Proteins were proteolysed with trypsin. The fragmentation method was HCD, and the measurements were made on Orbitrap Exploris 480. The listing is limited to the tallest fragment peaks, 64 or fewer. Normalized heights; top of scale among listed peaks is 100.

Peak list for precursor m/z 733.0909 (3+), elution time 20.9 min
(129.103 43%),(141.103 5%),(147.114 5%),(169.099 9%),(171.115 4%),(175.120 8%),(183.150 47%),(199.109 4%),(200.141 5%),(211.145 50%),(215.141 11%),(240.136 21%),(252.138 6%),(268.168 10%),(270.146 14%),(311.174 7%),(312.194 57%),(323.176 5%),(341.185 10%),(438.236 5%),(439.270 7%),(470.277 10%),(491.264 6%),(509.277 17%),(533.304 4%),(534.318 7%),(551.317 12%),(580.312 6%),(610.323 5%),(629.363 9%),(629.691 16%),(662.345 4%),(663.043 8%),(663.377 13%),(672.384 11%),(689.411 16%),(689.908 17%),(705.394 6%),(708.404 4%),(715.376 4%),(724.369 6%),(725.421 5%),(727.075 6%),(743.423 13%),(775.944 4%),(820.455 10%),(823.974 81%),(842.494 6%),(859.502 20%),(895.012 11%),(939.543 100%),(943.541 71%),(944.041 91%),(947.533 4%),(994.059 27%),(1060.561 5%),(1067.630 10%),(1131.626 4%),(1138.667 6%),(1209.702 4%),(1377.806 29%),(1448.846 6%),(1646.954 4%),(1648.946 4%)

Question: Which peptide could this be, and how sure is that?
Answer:
* PITPAAPTAPAAAKPVAGGGNVIR (0.99)

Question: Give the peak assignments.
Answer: internal PA-CO (141.10); internal PA (169.10); internal VA (171.12); y1 (175.12); a2 (183.15); internal TP (199.11); internal AK (200.14); b2 (211.15); internal IT (215.14); internal PAA (240.14); internal TPA-H2O (252.14); internal PVA (268.17); internal TPA (270.15); internal APAA (311.17); b3 (312.19); internal TPAA (341.19); internal PAAPT (438.24); internal PAAAK (439.27); y10++ (470.28); internal PAAPTA (509.28); b6-H2O (533.30); y11++ (534.32); b6 (551.32); y21+++ (629.36); y22+++ (663.04); y22+++ 13C (663.38); y7 (672.38); y15++ (689.41); y15++ 13C (689.91); precursor-H2O+++ (727.08); y8 (743.42); b9 (820.46); y18++ (823.97); y9 (842.49); y19++ (859.50); y20++ (895.01); y10 (939.54); y21++ (943.54); y21++ 13C (944.04); y22++ (994.06); y11 (1067.63); y12 (1138.67); y13 (1209.70); y15 (1377.81); y16 (1448.85); y18 (1646.95)